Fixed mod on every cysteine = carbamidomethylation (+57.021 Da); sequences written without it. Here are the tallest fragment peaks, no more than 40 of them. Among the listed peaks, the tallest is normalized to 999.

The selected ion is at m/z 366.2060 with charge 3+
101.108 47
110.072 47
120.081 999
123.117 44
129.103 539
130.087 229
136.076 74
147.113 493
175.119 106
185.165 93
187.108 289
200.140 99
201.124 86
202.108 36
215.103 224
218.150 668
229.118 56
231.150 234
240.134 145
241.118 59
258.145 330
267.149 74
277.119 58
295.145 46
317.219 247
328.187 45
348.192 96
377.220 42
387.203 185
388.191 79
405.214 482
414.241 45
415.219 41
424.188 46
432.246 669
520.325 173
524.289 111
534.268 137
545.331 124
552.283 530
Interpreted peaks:
| m/z | ion |
|---|---|
| 147.113 | y1 +K |
| 218.150 | y2 +A |
| 317.219 | y3 +V |
| 432.246 | y4 +D |
| 545.331 | y5 +L |
| 258.145 | b2 +KE |
| 405.214 | b3 +F |
| 552.283 | b4 +F |
| 129.103 | y1-H2O |
| 130.087 | y1-NH3 |
| 200.140 | y2-H2O |
| 201.124 | y2-NH3 |
| 415.219 | y4-NH3 |
| 240.134 | b2-H2O |
| 241.118 | b2-NH3 |
| 387.203 | b3-H2O |
| 388.191 | b3-NH3 |
| 534.268 | b4-H2O |
| 101.108 | a1 |
| 377.220 | a3 |
| 524.289 | a4 |
| 187.108 | internal DV-CO |
| 215.103 | internal DV |
| 229.118 | internal LD |
| 267.149 | internal FF-CO |
| 277.119 | internal EF |
| 295.145 | internal FF |
| 328.187 | internal LDV |
| 424.188 | internal EFF |
| 120.081 | imm. F |
Rank 1: KEFFLDVAK, 99%
Monoisotopic mass: 1095.5964 Da; Intensity explained: 88%; Backbone bonds with an ion: 7 of 8; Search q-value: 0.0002

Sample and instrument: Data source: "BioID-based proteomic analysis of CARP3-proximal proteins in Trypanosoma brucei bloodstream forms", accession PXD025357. The biological material was derived from Trypanosoma brucei. Recorded for this sample: material: cells; time: bloodstream form. For digestion, trypsin was used. Instrument | Q Exactive. Processing: isotope clusters collapsed and converted to charge 1; other peaks left as measured.